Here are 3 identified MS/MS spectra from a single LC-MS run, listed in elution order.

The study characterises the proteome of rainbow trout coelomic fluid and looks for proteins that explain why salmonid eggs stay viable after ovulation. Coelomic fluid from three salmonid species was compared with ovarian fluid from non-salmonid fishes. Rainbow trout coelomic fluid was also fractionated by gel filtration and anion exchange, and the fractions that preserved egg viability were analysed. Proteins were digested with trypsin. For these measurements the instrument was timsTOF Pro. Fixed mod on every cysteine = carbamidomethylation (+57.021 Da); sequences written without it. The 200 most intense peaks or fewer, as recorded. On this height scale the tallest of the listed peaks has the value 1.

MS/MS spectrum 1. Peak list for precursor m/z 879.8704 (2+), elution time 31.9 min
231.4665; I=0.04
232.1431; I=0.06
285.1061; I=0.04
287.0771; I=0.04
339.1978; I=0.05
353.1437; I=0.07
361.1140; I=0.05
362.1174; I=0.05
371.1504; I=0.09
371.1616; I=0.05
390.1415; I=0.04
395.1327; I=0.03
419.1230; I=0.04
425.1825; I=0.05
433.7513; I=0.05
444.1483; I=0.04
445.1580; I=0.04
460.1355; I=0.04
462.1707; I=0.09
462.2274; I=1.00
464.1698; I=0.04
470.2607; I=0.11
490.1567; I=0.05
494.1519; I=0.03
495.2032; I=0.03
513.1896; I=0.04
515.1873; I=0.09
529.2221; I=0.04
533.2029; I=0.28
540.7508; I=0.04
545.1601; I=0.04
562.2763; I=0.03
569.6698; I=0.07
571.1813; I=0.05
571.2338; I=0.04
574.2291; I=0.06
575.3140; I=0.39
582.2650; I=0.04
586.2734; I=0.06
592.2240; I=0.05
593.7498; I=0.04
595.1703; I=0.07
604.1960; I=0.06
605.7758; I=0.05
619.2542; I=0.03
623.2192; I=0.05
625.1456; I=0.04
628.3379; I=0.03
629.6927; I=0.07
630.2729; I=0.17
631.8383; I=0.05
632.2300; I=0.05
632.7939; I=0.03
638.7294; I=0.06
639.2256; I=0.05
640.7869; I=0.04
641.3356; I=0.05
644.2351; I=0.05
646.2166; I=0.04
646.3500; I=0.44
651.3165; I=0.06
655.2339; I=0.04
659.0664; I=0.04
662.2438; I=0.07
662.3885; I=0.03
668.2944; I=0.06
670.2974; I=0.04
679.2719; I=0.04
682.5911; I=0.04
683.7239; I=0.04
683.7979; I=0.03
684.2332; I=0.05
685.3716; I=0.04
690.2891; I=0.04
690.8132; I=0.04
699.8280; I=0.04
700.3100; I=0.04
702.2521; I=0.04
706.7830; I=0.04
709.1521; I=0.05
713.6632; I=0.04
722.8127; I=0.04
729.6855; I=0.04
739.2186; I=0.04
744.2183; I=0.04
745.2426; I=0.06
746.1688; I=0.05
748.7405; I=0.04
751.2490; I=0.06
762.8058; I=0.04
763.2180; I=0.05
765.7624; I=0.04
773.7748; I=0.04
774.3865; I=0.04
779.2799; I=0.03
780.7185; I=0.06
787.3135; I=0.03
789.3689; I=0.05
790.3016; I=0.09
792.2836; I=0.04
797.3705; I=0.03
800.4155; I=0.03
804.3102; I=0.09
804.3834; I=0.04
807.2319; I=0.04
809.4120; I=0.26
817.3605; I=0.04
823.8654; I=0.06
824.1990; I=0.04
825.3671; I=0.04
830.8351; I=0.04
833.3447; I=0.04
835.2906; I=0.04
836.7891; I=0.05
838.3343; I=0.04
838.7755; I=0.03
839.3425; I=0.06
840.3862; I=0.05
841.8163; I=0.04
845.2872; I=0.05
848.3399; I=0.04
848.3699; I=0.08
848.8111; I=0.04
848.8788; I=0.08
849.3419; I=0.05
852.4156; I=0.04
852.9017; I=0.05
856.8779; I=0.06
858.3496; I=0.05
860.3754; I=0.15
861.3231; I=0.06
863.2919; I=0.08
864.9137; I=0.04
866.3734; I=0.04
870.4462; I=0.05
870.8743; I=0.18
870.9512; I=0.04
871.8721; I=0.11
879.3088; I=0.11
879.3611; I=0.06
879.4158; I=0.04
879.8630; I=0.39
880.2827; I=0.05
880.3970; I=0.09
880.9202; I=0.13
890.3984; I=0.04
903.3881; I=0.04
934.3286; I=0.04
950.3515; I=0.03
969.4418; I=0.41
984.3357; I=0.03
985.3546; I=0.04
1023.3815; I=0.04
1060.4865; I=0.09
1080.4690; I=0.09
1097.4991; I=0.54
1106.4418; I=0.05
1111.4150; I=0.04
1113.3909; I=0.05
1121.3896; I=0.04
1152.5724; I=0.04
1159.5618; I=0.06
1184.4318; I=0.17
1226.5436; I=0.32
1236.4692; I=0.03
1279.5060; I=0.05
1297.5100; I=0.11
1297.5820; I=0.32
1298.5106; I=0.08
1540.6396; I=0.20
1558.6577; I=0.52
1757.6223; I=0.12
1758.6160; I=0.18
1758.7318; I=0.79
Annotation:
462.2274  y4
1758.7318  p
1097.4991  y9
1558.6577  y13
646.3500  y6
969.4418  y8
575.3140  y5
1297.5820  y11
1226.5436  y10
533.2029  b5
809.4120  y7
1540.6396  y13-H2O
870.8743  p-H2O++
1184.4318  b10
1297.5100  b11
515.1873  b5-H2O
790.3016  b7
1080.4690  y9-NH3
1298.5106  b11 isotope
662.2438  b6
232.1431  y2
1279.5060  b11-H2O
644.2351  b6-H2O
1113.3909  b9
361.1140  b3
690.8132  y12-H2O++
640.7869  y11-NH3++
628.3379  y6-H2O
Shortlist:
  AECTAEQCYAITEGR [99%]
Chemical formula: C70H111N21O28S2 | Theoretical neutral mass: 1757.7349 Da | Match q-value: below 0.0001 | Observed mass: 1757.726 Da

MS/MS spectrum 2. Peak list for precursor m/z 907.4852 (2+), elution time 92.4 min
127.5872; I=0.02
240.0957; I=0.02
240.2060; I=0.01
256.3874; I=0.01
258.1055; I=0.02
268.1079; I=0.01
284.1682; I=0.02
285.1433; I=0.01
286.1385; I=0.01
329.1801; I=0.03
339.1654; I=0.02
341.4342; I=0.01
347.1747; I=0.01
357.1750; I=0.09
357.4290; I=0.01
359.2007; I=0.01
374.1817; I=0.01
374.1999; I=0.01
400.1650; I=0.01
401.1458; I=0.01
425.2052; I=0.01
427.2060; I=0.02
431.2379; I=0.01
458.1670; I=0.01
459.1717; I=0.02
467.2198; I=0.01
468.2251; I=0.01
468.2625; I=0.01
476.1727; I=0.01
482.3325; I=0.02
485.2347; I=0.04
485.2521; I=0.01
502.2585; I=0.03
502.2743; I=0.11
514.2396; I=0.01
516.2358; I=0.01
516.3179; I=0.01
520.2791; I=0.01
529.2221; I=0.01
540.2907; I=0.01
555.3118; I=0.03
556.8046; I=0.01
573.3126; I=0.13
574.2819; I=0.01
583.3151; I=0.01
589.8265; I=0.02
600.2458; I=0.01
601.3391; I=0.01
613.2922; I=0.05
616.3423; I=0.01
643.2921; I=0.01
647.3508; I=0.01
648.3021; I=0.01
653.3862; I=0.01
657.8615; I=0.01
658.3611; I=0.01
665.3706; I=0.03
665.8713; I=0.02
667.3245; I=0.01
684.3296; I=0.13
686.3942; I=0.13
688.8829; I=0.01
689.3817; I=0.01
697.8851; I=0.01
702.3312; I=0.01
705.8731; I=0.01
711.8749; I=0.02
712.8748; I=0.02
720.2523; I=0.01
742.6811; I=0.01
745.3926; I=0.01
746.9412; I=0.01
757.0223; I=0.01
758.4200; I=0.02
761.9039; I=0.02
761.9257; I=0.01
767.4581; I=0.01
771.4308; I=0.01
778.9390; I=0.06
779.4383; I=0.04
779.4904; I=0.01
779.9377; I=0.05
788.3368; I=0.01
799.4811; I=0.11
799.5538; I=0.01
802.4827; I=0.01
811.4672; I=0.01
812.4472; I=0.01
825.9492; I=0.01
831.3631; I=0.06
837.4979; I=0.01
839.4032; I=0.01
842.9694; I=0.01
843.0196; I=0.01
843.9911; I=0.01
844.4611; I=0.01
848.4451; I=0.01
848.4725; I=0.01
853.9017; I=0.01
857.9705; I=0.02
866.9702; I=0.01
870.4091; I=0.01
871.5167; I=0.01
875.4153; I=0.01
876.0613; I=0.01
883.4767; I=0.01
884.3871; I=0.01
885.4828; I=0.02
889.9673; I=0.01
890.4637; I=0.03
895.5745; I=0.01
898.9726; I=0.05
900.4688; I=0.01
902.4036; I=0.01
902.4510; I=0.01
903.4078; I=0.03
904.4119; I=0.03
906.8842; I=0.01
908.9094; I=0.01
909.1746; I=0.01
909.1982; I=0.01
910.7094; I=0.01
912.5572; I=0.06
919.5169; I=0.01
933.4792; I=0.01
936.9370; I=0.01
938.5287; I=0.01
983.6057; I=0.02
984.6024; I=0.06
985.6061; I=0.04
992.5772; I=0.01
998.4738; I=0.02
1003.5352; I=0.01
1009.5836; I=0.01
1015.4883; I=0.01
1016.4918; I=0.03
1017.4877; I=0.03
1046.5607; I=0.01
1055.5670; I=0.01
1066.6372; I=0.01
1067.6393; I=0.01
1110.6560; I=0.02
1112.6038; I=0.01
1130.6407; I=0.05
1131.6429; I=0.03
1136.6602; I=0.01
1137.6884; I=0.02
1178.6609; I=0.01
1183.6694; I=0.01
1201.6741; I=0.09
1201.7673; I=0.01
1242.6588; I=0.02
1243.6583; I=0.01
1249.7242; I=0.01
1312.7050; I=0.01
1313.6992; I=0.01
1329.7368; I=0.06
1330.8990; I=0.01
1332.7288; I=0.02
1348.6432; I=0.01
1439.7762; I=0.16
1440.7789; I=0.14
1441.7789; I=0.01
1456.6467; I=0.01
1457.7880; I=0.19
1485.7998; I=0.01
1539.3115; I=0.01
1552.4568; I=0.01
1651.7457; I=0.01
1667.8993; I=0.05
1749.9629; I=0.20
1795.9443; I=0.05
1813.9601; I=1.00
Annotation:
1813.9601  p
1457.7880  y13
573.3126  y5
686.3942  y6
684.3296  b6
799.4811  y7
502.2743  y4
1201.6741  y11
357.1750  b3
831.3631  b7
912.5572  y8
778.9390  y14++
1329.7368  y12
613.2922  b5
1130.6407  y10
779.9377  y14++ 2nd isotope
898.9726  p-NH3++
1667.8993  y15-NH3
485.2347  b4
779.4383  y14++ isotope
329.1801  a3
665.3706  y12++
1131.6429  y10 isotope
665.8713  y12++ isotope
427.2060  int. AAFH
339.1654  b3-H2O
258.1055  b2
983.6057  y9
240.0957  b2-H2O
998.4738  b9-NH3
284.1682  y2
902.4036  b8
431.2379  y3
1313.6992  b12 isotope
842.9694  y15++
485.2521  y4-NH3
1015.4883  b9
601.3391  y11++
1066.6372  y10-CH4SO
1312.7050  b12
467.2198  b4-H2O
884.3871  b8-H2O
Shortlist:
  (ac)-SQVQQAM(ox)ALLIAAFHK [99%]
Chemical formula: C81H132N22O23S | Theoretical neutral mass: 1812.9556 Da | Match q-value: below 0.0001 | Observed mass: 1812.956 Da

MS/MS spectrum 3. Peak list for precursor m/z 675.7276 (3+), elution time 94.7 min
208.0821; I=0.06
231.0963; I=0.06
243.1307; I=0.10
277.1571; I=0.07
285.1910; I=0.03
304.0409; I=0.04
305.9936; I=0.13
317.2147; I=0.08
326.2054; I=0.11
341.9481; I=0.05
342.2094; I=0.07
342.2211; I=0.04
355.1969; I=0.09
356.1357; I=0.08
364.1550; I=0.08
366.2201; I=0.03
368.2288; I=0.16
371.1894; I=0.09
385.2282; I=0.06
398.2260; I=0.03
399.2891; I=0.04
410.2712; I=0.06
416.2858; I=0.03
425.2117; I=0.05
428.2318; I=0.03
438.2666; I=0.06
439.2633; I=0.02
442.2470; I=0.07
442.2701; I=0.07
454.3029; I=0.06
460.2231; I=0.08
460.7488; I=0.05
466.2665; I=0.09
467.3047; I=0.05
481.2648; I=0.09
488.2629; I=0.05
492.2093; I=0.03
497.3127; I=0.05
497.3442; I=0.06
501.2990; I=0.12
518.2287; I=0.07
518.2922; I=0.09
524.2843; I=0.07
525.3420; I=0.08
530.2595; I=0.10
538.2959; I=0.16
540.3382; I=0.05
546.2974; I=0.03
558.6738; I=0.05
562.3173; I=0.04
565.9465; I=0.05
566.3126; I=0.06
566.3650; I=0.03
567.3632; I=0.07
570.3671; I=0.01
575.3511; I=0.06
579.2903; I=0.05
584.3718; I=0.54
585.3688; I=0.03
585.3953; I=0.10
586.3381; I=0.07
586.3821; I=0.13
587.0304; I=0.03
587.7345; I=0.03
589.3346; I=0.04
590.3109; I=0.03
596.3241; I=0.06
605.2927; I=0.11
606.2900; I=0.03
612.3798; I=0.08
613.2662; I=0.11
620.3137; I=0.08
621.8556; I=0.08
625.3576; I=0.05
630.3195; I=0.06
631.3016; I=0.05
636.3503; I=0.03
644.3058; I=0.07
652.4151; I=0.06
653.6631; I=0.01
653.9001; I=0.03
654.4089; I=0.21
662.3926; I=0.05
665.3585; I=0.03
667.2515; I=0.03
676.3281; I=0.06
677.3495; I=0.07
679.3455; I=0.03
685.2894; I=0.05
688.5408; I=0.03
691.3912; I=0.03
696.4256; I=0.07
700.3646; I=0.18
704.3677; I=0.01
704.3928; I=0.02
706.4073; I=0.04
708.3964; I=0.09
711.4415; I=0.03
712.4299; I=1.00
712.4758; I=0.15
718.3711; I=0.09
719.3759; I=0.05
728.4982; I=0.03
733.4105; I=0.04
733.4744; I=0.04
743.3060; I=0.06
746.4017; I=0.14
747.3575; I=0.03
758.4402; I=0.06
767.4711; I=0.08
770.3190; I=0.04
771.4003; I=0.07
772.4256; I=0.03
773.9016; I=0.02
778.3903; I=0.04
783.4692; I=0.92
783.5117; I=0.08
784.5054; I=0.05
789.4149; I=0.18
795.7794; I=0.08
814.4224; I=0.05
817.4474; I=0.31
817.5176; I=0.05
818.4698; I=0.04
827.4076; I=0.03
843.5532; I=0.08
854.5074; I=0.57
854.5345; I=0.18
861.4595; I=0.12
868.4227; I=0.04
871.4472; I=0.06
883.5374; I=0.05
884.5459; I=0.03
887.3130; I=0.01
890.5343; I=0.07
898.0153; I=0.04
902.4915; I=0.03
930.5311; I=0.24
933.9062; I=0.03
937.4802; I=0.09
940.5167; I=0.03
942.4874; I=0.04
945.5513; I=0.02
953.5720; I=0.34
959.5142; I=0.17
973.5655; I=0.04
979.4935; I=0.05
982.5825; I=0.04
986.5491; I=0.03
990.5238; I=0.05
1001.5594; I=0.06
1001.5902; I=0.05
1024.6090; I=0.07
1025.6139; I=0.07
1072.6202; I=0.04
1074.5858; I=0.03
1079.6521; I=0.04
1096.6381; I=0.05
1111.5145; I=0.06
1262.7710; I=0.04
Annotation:
712.4299  y8
783.4692  y9
854.5074  y10
584.3718  y6
953.5720  y11
817.4474  b7
930.5311  b8
746.4017  b6
371.1894  int. QIE
317.2147  y3
1024.6090  y12
1025.6139  y12 isotope
454.3029  b4
438.2666  int. PAVGI
566.3126  b5-NH3
1001.5594  b9
973.5655  a9
898.0153  y19-H2O++
416.2858  y4
Shortlist:
  LVQIEYALAAVAAGAPAVGIK [99%]
Chemical formula: C94H157N23O26 | Theoretical neutral mass: 2024.1670 Da | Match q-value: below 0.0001 | Observed mass: 2024.161 Da